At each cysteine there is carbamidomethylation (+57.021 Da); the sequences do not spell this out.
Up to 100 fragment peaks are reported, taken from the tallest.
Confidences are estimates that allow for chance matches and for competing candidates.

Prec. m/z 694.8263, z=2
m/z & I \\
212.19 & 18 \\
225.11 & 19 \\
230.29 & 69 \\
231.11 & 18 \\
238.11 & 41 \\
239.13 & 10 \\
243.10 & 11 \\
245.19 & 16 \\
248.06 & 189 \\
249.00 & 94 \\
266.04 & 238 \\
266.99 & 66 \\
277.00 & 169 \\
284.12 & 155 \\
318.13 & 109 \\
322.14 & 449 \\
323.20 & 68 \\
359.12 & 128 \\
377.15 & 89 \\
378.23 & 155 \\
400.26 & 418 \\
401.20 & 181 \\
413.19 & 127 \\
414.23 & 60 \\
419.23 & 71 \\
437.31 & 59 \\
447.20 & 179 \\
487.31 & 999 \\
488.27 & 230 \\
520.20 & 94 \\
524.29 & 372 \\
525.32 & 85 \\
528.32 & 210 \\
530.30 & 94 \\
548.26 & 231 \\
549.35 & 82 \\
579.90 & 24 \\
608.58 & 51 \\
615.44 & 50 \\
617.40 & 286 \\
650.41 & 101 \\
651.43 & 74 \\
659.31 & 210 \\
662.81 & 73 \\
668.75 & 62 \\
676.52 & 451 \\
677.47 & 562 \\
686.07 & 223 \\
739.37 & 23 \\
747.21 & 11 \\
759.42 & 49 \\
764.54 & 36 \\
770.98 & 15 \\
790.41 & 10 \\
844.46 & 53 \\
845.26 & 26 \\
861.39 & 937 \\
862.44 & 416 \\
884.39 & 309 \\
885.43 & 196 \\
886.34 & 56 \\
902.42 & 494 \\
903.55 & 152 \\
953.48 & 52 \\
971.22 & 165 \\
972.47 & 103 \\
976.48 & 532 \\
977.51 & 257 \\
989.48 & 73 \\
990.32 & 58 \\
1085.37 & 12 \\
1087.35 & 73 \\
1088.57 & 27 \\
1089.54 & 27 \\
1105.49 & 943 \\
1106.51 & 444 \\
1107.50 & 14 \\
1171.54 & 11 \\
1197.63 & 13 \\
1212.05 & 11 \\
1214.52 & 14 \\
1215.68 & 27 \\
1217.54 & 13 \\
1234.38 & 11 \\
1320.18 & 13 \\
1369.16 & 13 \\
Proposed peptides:
#1 [+42.0106]-LQEDPNYSPQR | 75%
#2 something unlisted | 25%
Peaks accounted for:
487.31  y4
1105.49  y9
861.39  y7
976.48  y8
902.42  b7
1106.51  y9 13C
400.26  y3
862.44  y7 13C
884.39  b7-H2O
617.40  y10^2+
977.51  y8 13C
266.04  b2-H2O
488.27  y4 13C
686.07  p-H2O^2+
528.32  b4
284.12  b2
903.55  b7 13C
413.19  b3
650.41  y5
989.48  b8
990.32  b8 13C
844.46  y7-NH3
764.54  y6
1215.68  y10-H2O
845.26  y7-NH3 13C
739.37  b6
1214.52  b10

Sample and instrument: The sample under study is from Homo sapiens. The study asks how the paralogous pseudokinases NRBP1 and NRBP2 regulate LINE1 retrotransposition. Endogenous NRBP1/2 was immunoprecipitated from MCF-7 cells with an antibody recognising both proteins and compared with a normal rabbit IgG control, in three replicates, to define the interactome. Sample conditions: strain: MCF-7; material: cells; extract: immunoprecipitate, in-gel trypsin digest. Peptides were produced with trypsin as the protease. Fragment m/z values are accurate only to about 0.5.